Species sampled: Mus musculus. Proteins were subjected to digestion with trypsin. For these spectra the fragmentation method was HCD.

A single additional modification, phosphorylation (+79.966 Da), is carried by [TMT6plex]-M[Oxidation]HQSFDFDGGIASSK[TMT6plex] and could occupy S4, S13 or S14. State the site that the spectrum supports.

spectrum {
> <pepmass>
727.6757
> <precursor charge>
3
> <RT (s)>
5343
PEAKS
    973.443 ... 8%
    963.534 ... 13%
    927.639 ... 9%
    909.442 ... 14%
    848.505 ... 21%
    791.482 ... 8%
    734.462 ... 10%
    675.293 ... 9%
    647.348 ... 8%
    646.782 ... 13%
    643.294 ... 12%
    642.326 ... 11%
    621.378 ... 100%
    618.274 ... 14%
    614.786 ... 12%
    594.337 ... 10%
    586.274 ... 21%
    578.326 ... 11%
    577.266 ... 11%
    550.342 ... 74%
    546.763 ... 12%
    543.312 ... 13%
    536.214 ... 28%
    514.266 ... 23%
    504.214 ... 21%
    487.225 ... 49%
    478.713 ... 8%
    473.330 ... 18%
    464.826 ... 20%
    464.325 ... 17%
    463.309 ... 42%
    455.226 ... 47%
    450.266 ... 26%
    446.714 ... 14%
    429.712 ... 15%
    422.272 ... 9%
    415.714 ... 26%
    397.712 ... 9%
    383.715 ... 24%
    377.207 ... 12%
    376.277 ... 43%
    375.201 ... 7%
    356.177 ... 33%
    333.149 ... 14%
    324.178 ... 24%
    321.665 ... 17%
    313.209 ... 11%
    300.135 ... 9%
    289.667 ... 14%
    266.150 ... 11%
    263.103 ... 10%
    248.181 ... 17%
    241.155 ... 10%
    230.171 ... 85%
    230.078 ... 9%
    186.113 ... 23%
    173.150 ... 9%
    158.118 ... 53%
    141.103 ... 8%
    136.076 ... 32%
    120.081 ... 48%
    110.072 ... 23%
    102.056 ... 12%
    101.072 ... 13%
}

It is on S4, making the peptide [TMT6plex]-M[Oxidation]HQS[Phospho]FDFDGGIASSK[TMT6plex]. It is S4, and not S13, that fits b6++ at 536.214, y3+ at 550.342 and y4+ at 621.378. Fits S4, not S14: y2+ at 463.309, y3+ at 550.342 and y4+ at 621.378.

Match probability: 0.99
Assignments: 376.277 y1+ +K[TMT6plex], 463.309 y2+ +S, 550.342 y3+ +S, 621.378 y4+ +A, 734.462 y5+ +I, 791.482 y6+ +G, 848.505 y7+ +G, 963.534 y8+ +D, 377.207 b1+ +[TMT6plex]-M[Oxidation], 514.266 b2+ +H, 642.326 b3+ +Q, 321.665 b3++, 536.214 b6++ +S[Phospho]FD, 450.266 b2-CH4SO+, 578.326 b3-CH4SO+, 356.177 b4-H3PO4++, 429.712 b5-H3PO4++, 973.443 b6-H3PO4+, 487.225 b6-H3PO4++, 618.274 b8-H3PO4++, 646.782 b9-H3PO4++, 675.293 b10-H3PO4++, 230.078 DGG internal, 263.103 FD internal, 101.072 immonium Q, 110.072 immonium H, 120.081 immonium F, 230.171 tag ion